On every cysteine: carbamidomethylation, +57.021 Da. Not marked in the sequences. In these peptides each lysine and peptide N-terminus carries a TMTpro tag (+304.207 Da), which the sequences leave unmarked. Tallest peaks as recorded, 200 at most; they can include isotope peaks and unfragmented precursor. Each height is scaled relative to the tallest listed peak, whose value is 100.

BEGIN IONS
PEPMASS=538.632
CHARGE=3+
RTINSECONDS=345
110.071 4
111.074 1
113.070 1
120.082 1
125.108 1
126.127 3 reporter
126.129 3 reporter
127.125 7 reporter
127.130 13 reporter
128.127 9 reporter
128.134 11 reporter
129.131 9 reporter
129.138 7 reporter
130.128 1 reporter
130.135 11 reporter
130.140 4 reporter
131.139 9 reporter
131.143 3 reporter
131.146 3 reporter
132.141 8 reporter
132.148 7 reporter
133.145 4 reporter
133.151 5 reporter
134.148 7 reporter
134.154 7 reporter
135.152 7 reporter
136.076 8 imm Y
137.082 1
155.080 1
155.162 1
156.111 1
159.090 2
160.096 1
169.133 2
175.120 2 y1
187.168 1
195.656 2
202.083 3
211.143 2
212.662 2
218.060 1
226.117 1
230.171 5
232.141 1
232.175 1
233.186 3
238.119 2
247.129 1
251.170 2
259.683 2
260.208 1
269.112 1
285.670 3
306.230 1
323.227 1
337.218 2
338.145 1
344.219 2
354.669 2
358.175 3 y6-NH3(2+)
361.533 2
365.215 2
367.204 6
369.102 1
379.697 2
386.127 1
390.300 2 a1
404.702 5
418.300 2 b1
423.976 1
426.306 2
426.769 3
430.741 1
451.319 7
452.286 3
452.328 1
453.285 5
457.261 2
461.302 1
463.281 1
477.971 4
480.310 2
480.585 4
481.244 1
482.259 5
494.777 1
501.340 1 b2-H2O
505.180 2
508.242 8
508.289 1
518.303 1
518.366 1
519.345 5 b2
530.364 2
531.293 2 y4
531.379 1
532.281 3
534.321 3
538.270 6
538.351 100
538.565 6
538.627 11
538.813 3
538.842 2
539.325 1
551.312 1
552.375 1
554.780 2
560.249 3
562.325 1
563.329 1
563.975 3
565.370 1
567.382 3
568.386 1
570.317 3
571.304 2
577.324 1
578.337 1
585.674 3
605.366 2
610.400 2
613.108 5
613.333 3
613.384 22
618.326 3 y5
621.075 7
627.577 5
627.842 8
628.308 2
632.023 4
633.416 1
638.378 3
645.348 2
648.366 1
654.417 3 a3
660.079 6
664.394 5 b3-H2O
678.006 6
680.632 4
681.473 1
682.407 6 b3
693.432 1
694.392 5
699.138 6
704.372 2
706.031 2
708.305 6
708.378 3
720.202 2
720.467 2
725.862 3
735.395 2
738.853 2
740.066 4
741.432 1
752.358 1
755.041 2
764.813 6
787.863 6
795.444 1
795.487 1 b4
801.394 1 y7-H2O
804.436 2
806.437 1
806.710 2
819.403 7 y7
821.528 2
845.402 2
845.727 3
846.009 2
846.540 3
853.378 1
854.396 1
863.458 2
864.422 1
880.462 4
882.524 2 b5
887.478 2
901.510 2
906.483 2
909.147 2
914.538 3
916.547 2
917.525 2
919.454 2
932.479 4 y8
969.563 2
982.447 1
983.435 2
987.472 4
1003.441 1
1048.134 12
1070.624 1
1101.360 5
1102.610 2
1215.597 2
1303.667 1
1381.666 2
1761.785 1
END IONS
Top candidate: ITYISNSDLQR (90%)
PTMs: only the fixed ones
Explained intensity: 27%
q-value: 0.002
Organism: Homo sapiens
Measured neutral mass: 1612.874 Da

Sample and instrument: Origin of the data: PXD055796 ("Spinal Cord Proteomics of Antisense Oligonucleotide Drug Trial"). In terms of species, the sample is from Homo sapiens. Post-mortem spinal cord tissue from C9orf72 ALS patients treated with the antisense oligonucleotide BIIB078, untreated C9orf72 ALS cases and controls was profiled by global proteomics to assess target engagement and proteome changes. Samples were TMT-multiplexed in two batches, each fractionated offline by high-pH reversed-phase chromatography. Experimental condition: run type: fraction series; material: spinal cord tissue; extract: high-pH reversed-phase peptide fraction; fraction: 86. The sample was digested using trypsin. Mass spectrometer Orbitrap Astral, fragmentation HCD.